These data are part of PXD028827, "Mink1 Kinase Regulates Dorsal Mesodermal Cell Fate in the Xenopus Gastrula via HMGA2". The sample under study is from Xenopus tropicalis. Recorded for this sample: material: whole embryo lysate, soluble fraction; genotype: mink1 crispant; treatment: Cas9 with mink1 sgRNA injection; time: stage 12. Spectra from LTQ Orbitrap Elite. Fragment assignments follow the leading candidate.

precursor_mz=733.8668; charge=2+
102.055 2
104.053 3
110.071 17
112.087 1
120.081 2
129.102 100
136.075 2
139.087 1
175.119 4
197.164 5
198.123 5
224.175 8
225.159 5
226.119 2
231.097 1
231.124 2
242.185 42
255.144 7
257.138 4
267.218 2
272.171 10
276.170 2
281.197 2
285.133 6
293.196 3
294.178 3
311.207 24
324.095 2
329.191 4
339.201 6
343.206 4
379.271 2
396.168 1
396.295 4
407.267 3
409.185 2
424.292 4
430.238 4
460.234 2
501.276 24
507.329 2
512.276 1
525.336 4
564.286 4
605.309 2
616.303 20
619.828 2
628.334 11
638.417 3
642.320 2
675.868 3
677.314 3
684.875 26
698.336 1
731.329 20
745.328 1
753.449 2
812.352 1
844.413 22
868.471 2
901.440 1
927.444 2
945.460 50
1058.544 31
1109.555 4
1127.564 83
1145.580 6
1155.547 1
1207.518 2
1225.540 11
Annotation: y1 at 175.119, y2 at 272.171, y3 at 343.206, y4 at 430.238, y5 at 501.276, y6 at 616.303, y7 at 731.329, y8 at 844.413, y9 at 945.460, y10 at 1058.544, y11 at 1225.540, b2 at 242.185, b3 at 409.185, y2-17 at 255.144, y9-18 at 927.444, y11-98 at 1127.564, y11-98^2 at 564.286, y12-98^2 at 628.334, b2-18 at 224.175, b2-17 at 225.159, b3-98 at 311.207, b4-98 at 424.292, b5-98 at 525.336, b5-18 at 605.309, b6-98 at 638.417, b7-98 at 753.449, b8-98 at 868.471, precursor-98^2 at 684.875, imm. R-17 at 112.087
Interpretation: LKS[Phospho]ITLDDASAPR
Assignment confidence: almost certain
Molecular formula: C59H104N17O24P
Calculated mass: 1465.7178 Da
Error: +0.9 ppm
Intensity explained: 66%
Precursor neutral mass: 1465.719 Da